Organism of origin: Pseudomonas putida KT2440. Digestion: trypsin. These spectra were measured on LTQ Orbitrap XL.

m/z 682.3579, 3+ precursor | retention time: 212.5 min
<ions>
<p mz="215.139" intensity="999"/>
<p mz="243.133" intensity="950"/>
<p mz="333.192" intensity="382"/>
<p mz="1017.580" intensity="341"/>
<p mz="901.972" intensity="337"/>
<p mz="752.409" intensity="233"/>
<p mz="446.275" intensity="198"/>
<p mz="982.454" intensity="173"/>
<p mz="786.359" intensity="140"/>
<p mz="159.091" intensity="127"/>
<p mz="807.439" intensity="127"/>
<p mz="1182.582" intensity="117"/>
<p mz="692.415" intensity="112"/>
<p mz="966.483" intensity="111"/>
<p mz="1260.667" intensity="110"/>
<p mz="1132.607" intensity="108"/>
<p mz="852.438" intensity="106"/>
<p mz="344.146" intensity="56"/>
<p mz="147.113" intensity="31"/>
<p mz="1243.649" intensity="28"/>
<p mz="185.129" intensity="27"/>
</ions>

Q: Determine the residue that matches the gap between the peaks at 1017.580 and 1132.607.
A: The match is aspartate (D): gap 115.027, residue mass 115.027.

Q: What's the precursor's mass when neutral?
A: Subtract 1.00728 from the m/z and multiply the result by 3: 2044.052 Da.

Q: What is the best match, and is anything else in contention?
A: IEVDEAKQDPLDFVLWK - 0.99

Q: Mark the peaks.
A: 147.113: y1 | 159.091: imm. W | 215.139: a2 | 243.133: b2 | 333.192: y2 | 344.146: internal EVD | 446.275: y3 | 692.415: y5 | 807.439: y6 | 852.438: y14²⁺ | 901.972: y15²⁺ | 966.483: y16²⁺ | 1017.580: y8 | 1132.607: y9 | 1243.649: y10-NH3 | 1260.667: y10

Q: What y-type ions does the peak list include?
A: y1, y2, y3, y5, y6, y8, y9, y10, y14, y15 and y16.